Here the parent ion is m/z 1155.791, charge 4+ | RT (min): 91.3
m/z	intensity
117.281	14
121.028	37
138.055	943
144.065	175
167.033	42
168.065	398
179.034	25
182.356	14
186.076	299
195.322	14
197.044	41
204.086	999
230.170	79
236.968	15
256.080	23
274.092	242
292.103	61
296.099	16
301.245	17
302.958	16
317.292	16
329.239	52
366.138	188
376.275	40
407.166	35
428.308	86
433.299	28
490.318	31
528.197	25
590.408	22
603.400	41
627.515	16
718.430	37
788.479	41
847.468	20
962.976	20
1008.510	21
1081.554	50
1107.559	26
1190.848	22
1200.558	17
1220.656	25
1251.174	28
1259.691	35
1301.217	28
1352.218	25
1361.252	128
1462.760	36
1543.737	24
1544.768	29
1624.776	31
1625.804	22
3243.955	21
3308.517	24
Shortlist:
1. [TMT6plex]-VVPGSGVLNGTQVYAEDLGGK[TMT6plex] plus an N-glycan near 2102 Da; its composition is open, 0.90
Peak labels: oxonium HexNAc fragment at 138.055, oxonium HexNAc fragment at 144.065, oxonium HexNAc-2H2O at 168.065, oxonium HexNAc-H2O at 186.076, oxonium HexNAc at 204.086, cleaved tag at 230.170, a1 at 301.245, b1 at 329.239, oxonium HexHexNAc at 366.138, y1 at 376.275, b2 at 428.308, y2 at 433.299, y3 at 490.318, oxonium Hex2HexNAc at 528.197, y4 at 603.400, y5 at 718.430, y6 at 847.468, y8 at 1081.554, Y0^2 at 1259.691, Y1^2 at 1361.252, Y2^2 at 1462.760

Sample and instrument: Taxon: Equus caballus. Conditions of this sample: material: saliva; mixed conditions: acute abdominal disease and healthy horses with pooled internal standard. Digestion of the proteins employed trypsin. These spectra were measured on Q Exactive Plus.